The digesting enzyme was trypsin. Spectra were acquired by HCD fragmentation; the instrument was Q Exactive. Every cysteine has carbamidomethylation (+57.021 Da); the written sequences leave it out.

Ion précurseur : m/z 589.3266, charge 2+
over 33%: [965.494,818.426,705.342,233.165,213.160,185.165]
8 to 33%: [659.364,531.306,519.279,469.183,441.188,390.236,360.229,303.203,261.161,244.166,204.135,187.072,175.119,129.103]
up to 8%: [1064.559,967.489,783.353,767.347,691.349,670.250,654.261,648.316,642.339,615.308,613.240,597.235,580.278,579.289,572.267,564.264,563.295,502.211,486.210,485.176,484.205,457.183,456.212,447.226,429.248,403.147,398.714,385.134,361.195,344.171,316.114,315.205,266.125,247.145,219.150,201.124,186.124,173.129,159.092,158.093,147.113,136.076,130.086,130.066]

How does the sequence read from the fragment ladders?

Precursor neutral mass is 1176.639 Da (m/z 589.3266, charge state 2+).

Beginning at water plus a proton (19.018), read the y ions from the C-terminus:
y1 147.113: +128.095 = K
y2 204.135: +57.022 = G
y3 303.203: +99.068 = V
y4 390.236: +87.033 = S
y5 519.279: +129.043 = maybe E
y6 648.316: +129.037 = E
y7 705.342: +57.026 = G
y8 818.426: +113.084 = L/I
y9 965.494: +147.068 = F
y10 1064.559: +99.065 = V
End of the y ladder to MH+: 113.09 = L/I

b ions in order from the N-terminus, measured from a proton (1.007):
b2 213.160: +212.153 = perhaps L/I + V (order unknown)
b3 360.229: +147.069 = F

That gives LVFLGE{129.043}SVGK; these steps do not settle the rest. L = Leu or Ile.

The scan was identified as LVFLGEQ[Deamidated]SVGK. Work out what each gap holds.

Q[Deamidated] accounts for the 129.043 gap (calc. 129.043).
The whole peptide comes to 1176.639 Da, against 1176.639 measured.

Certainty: almost certain
Assigned peaks: 129.103 y1-18, 130.086 y1-17, 147.113 y1, 185.165 a2, 186.124 y2-18, 187.072 int GE, 204.135 y2, 213.160 b2, 219.150 int VF-28, 233.165 int FL-28, 247.145 int VF, 261.161 int FL, 303.203 y3, 316.114 int GEQ[Deamidated], 344.171 y7-18^2, 360.229 b3, 390.236 y4, 403.147 int GEQ[Deamidated]S, 447.226 int FLGE, 519.279 y5, 648.316 y6, 705.342 y7, 818.426 y8, 965.494 y9, 1064.559 y10